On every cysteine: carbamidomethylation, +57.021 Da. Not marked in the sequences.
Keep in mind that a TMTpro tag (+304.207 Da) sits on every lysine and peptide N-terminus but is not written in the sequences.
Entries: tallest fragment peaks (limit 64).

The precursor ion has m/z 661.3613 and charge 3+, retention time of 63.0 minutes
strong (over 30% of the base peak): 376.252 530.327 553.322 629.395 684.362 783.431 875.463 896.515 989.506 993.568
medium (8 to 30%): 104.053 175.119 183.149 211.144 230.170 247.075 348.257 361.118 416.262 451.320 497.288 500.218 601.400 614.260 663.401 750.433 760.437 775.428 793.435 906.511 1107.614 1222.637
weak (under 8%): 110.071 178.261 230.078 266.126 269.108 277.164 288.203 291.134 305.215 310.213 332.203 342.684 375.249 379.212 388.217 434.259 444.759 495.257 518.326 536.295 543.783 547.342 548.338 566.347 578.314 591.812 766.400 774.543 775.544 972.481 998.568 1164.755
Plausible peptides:
1. APGVMDNPLVMHQLR | 99%
Mods: only the fixed ones; Mass error: +3.0 ppm; Explained intensity: 83%; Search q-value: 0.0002; Protein match: Myosin-6 (Myh6, Q02566); Residues: 682-696
Peak labels: [(629.395, "b4"), (783.431, "y6"), (376.252, "b1"), (684.362, "y5"), (993.568, "y8"), (530.327, "b3"), (989.506, "b7"), (553.322, "y4"), (896.515, "y7"), (875.463, "b6"), (104.053, "imm(M)"), (497.288, "y8++"), (601.400, "a4"), (211.144, "internal PL"), (760.437, "b5"), (183.149, "internal PL-CO"), (175.119, "y1"), (500.218, "internal PGVMD"), (416.262, "y3"), (1222.637, "y10"), (247.075, "internal MD"), (1107.614, "y9"), (348.257, "a1"), (361.118, "internal MDN"), (614.260, "internal PGVMDN"), (305.215, "intact tag"), (110.071, "imm(H)"), (972.481, "b7-NH3"), (277.164, "y4++"), (310.213, "internal PLV"), (536.295, "y4-NH3"), (288.203, "y2"), (379.212, "internal HQL"), (342.684, "y5++"), (230.078, "internal DN"), (578.314, "internal PLVMH"), (766.400, "y6-NH3"), (266.126, "internal HQ"), (269.108, "internal MH")]

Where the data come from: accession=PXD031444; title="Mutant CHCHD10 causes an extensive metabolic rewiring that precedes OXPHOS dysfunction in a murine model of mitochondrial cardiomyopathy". The sample was obtained from Mus musculus. Conditions of this sample: material: heart. Proteins were cut into peptides with trypsin. Measured on Orbitrap Fusion Lumos (HCD).